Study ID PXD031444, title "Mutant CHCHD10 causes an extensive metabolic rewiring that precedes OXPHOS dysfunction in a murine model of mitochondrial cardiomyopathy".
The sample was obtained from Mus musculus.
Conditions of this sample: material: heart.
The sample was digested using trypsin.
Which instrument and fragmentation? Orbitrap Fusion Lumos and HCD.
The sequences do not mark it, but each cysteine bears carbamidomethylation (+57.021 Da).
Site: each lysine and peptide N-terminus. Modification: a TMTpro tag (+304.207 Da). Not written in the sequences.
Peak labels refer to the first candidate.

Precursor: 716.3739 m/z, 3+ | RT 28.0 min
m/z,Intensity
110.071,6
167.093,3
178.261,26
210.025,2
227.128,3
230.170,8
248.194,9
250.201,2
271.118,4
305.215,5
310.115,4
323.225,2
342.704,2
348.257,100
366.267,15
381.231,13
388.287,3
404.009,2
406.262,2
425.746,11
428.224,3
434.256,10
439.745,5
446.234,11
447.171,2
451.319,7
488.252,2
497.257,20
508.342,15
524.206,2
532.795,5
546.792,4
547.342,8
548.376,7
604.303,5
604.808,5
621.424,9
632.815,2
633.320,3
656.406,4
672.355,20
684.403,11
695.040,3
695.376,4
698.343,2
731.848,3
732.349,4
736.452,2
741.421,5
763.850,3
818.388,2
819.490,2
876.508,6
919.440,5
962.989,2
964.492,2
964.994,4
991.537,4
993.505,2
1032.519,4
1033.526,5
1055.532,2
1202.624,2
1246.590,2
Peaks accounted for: 451.319 -> y1+ +K; 508.342 -> y2+ +G; 621.424 -> y3+ +L; 736.452 -> y4+ +D; 1055.532 -> y7+ +DGM[+15.9949]; 434.256 -> b1+ +E; 547.342 -> b2+ +I; 684.403 -> b3+ +H; 342.704 -> b3++; 741.421 -> b4+ +G; 439.745 -> b5++ +H; 993.505 -> b6+ +D; 497.257 -> b6++; 546.792 -> b7++ +V; 604.303 -> b8++ +D; 632.815 -> b9++ +G; 763.850 -> b11++ +M[+15.9949]D; 819.490 -> y5-CH4SO+; 876.508 -> y6-CH4SO+; 991.537 -> y7-CH4SO+; 488.252 -> b6-H2O++; 406.262 -> a1+; 656.406 -> a3+; 695.040 -> precursor-CH4SO+++; 310.115 -> internal GHD; 447.171 -> internal HGHD; 110.071 -> H immonium; 305.215 -> intact tag; 604.808 -> b8++ M+1; 633.320 -> b9++ M+1; 695.376 -> precursor-CH4SO+++ M+1
Best match: EIHGHDVDGM[+15.9949]DLGK
Probability correct: 0.99
Close rivals: -
PTMs: oxidation on M10
Chemical formula: C79[13C]14H149N21[15N]4O30S
Theoretical neutral mass: 2146.0974 Da
Matched intensity: 36%
Backbone bonds with an ion: 13 of 13
From protein: Myozenin-2 (Myoz2, Q9JJW5)
Position in protein: 21-34
Observed mass: 2146.100 Da
Stretches of unproven order: none